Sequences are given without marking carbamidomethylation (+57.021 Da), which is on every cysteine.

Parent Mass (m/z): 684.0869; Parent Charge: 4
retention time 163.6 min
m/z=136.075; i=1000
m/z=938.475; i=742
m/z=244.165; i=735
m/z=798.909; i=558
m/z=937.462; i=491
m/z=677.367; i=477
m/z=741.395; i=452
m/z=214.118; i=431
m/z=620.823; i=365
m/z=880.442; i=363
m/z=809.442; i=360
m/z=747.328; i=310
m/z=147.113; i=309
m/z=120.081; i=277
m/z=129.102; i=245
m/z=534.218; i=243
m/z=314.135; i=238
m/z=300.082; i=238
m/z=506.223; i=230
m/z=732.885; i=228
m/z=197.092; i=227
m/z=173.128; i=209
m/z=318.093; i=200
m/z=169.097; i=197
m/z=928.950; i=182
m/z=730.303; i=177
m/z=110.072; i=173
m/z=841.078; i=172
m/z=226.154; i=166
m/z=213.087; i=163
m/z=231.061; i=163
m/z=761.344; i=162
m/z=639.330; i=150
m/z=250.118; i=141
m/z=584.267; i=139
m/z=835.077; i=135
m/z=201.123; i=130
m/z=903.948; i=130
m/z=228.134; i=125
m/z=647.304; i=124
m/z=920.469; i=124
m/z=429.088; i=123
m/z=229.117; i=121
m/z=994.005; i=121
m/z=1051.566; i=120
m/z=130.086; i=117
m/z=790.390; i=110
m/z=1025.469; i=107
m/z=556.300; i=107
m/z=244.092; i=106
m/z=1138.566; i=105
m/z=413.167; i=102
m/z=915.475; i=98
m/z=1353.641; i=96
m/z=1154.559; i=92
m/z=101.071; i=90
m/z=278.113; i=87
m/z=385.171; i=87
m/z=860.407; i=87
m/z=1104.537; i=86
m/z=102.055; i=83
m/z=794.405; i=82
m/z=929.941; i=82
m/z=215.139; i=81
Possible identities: {"VNPDTGYINYDQLEENARLFHPK": "99%"}
Mods: none
Calculated mass: 2732.3194 Da
Precursor error: -0.3 ppm
Intensity explained: 68%
Cleavages seen: 12 of 22
From protein: Serine hydroxymethyltransferase, cytosolic (SHMT1, P34896)
Location: 174-196
Stretches of unproven order: V1-N2, P3-G6, E15-H21
What each peak is:
m/z=136.075; i=1000; label=imm. Y
m/z=938.475; i=742; label=n/a
m/z=244.165; i=735; label=y2
m/z=798.909; i=558; label=y13^2
m/z=937.462; i=491; label=y15^2
m/z=677.367; i=477; label=y11^2
m/z=741.395; i=452; label=y12^2
m/z=214.118; i=431; label=b2
m/z=620.823; i=365; label=y10^2
m/z=880.442; i=363; label=y14^2
m/z=809.442; i=360; label=n/a
m/z=747.328; i=310; label=b7
m/z=147.113; i=309; label=y1
m/z=120.081; i=277; label=imm. F
m/z=129.102; i=245; label=y1-H2O
m/z=534.218; i=243; label=PDTGY internal
m/z=314.135; i=238; label=PDT internal
m/z=300.082; i=238; label=n/a
m/z=506.223; i=230; label=INYD internal
m/z=732.885; i=228; label=y12-NH3^2
m/z=197.092; i=227; label=b2-NH3
m/z=173.128; i=209; label=n/a
m/z=318.093; i=200; label=n/a
m/z=169.097; i=197; label=n/a
m/z=928.950; i=182; label=y15-NH3^2
m/z=730.303; i=177; label=b7-NH3
m/z=110.072; i=173; label=imm. H
m/z=841.078; i=172; label=n/a
m/z=226.154; i=166; label=y2-H2O
m/z=213.087; i=163; label=PD internal
m/z=231.061; i=163; label=n/a
m/z=761.344; i=162; label=n/a
m/z=639.330; i=150; label=n/a
m/z=250.118; i=141; label=NY-CO internal
m/z=584.267; i=139; label=b6
m/z=835.077; i=135; label=n/a
m/z=201.123; i=130; label=n/a
m/z=903.948; i=130; label=n/a
m/z=228.134; i=125; label=IN internal
m/z=647.304; i=124; label=PDTGYI internal
m/z=920.469; i=124; label=n/a
m/z=429.088; i=123; label=n/a
m/z=229.117; i=121; label=n/a
m/z=994.005; i=121; label=y16^2
m/z=1051.566; i=120; label=n/a
m/z=130.086; i=117; label=y1-NH3
m/z=790.390; i=110; label=y13-NH3^2
m/z=1025.469; i=107; label=n/a
m/z=556.300; i=107; label=y9^2
m/z=244.092; i=106; label=DQ internal
m/z=1138.566; i=105; label=n/a
m/z=413.167; i=102; label=n/a
m/z=915.475; i=98; label=n/a
m/z=1353.641; i=96; label=n/a
m/z=1154.559; i=92; label=n/a
m/z=101.071; i=90; label=imm. Q
m/z=278.113; i=87; label=NY internal
m/z=385.171; i=87; label=n/a
m/z=860.407; i=87; label=b8
m/z=1104.537; i=86; label=n/a
m/z=102.055; i=83; label=imm. E
m/z=794.405; i=82; label=n/a
m/z=929.941; i=82; label=n/a
m/z=215.139; i=81; label=n/a

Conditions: The sample under study is from Homo sapiens. Conditions of this sample: material: colorectal tissue, microdissected cells (FFPE); clinical group: normal mucosa. The digestion used trypsin. MS/MS fragmentation: HCD.